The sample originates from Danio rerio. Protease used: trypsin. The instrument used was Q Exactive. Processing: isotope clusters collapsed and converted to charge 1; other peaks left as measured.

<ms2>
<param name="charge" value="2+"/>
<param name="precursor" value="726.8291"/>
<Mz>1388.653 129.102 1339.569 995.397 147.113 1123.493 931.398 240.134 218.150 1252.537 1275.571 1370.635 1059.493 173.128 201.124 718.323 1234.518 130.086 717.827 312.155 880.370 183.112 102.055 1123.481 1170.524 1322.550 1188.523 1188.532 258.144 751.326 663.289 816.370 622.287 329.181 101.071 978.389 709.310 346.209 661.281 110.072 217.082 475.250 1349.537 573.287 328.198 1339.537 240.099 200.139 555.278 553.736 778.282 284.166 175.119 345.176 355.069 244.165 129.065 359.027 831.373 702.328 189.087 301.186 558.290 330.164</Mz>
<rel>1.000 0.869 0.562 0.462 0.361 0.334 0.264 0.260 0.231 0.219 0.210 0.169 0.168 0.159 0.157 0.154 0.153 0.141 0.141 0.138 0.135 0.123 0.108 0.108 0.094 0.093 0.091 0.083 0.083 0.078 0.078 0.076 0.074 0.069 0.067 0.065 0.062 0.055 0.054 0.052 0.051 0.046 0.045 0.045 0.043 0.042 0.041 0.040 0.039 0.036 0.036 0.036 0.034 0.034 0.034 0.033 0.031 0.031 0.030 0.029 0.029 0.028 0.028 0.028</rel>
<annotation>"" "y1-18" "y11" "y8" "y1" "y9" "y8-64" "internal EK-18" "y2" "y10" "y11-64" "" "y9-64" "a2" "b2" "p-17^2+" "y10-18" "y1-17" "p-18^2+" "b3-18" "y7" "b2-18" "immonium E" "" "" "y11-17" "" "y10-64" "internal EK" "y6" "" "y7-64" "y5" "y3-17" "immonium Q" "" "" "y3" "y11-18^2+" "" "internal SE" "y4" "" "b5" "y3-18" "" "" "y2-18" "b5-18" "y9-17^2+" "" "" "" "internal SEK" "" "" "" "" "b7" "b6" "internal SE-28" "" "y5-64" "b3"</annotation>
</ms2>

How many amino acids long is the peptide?
Residue count: 12.

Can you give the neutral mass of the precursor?
From (m/z − 1.00728) × 2 we get 1451.644 Da.

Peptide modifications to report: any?
Yes. To report: oxidation on M8.

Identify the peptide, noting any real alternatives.
LSEKDEEM(ox)EQAK 99%

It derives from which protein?
Myosin-7 (LOC100329748, A0AC58ISS6), residues 1580 to 1591 (shared; other genes: 5).

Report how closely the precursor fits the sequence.
The calculated value is m/z 726.8298, and the resulting error is -0.9 ppm.

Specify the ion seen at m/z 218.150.
Assignment for m/z 218.150: y2, i.e. the last 2 residues (AK), charge 1+.

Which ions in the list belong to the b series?
b2, b3, b5, b6 and b7.